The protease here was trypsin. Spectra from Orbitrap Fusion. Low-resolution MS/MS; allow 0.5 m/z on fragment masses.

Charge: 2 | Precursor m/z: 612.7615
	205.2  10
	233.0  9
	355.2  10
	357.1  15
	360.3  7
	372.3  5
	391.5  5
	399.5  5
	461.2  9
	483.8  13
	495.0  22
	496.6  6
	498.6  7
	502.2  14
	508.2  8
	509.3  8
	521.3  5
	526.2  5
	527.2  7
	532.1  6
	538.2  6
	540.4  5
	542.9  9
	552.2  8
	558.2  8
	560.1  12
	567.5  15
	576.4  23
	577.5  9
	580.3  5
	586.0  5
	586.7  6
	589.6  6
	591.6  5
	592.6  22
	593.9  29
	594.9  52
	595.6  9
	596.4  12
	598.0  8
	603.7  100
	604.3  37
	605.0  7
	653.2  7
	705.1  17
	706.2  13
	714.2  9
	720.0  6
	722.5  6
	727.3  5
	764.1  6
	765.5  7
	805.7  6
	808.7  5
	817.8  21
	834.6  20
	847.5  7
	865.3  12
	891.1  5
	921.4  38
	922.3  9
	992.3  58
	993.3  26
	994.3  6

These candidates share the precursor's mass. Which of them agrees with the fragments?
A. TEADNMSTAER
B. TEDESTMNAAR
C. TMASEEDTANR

Pick C, TMASEEDTANR. b and y ions matched in the spectrum: 3 for A, 1 for B and 12 for C.

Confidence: 0.99
Peak identities: 205.2 is a2, 233.0 is b2, 360.3 is y3, 461.2 is y4, 502.2 is b5-H2O, 558.2 is y5-H2O, 576.4 is y5, 577.5 is y5 isotope, 603.7 is p-H2O^2+, 705.1 is y6, 764.1 is b7, 865.3 is b8, 921.4 is y8, 922.3 is y8 isotope, 992.3 is y9, 993.3 is y9 isotope